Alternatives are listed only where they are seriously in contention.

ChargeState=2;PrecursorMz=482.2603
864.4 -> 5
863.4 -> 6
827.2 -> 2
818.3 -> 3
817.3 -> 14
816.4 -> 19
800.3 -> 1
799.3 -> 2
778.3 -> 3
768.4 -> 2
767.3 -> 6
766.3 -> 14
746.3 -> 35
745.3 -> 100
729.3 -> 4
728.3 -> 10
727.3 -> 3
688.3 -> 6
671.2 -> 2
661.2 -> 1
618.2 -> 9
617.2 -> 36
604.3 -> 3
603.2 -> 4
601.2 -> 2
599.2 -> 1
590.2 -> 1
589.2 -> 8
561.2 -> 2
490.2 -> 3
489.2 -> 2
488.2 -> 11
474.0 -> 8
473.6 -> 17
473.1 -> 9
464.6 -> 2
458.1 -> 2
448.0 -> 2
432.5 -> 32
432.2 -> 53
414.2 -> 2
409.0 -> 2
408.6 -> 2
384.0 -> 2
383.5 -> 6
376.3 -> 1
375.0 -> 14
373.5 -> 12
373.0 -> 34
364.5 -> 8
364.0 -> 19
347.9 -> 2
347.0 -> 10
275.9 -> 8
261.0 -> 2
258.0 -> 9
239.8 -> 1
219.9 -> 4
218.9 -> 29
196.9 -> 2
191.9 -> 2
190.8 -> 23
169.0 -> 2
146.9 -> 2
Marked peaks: b(2) (218.9), y(2)-H2O (258.0), y(2) (275.9), b(3) (347.0), y(6)-H2O²⁺ (364.0), y(6)²⁺ (373.0), y(3) (375.0), y(7)²⁺ (408.6), p-H2O²⁺ (473.1), y(4) (488.2), y(4) M+1 (489.2), a(5) (561.2), b(5) (589.2), b(5) M+1 (590.2), y(5) (617.2), y(5) M+1 (618.2), b(6)-NH3 (671.2), b(6) (688.3), y(6)-H2O (727.3), y(6)-NH3 (728.3), y(6)-NH3 M+1 (729.3), y(6) (745.3), y(6) M+1 (746.3), y(7) (816.4), b(7) (817.3), b(7) M+1 (818.3)
Ranked matches:
- FAQEIVEK (very strong, 99%)
PTMs: none
Formula: C44H70N10O14
Mass error: -1.3 ppm
Share of listed intensity explained: 62%
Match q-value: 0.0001
From protein: Small ribosomal subunit protein uS13 (rpsM, B5ZZ55)
Position in protein: 29-36
Measured neutral mass: 962.506 Da
Order not fixed by the main ion series: none

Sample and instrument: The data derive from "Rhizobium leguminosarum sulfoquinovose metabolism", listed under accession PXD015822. The sample originates from Rhizobium cf. leguminosarum. Experimental condition: material: whole cell lysate; treatment: sulfoquinovose. The peptides come from proteins digested with trypsin. Instrument used: LTQ Orbitrap Elite. Fragmentation used: CID. Fragment masses are of low resolution, good to about 0.5 m/z.